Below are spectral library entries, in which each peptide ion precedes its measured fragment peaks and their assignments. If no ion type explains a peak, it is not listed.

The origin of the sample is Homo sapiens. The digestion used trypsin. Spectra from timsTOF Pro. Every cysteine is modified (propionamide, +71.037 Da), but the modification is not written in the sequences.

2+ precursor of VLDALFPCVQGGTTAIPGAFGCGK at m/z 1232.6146
peak 413.240 / 42 [int. LDAL]
peak 435.200 / 52 [y4]
peak 512.310 / 130 [b5]
peak 582.272 / 78 [y5]
peak 631.385 / 47 [a6]
peak 653.310 / 41 [y6]
peak 659.377 / 369 [b6]
peak 807.380 / 999 [y8]
peak 903.436 / 105 [y18++]
peak 920.470 / 77 [y9]
peak 976.966 / 30 [y19++]
peak 991.508 / 35 [y10]
peak 1029.527 / 73 [b9]
peak 1069.018 / 29 [y21++]
peak 1157.596 / 25 [b10]
peak 1307.641 / 23 [y14]
peak 1308.644 / 31 [y14 isotope]
peak 1372.687 / 34 [b13]
peak 1657.849 / 86 [b16]
Posterior probability: 0.99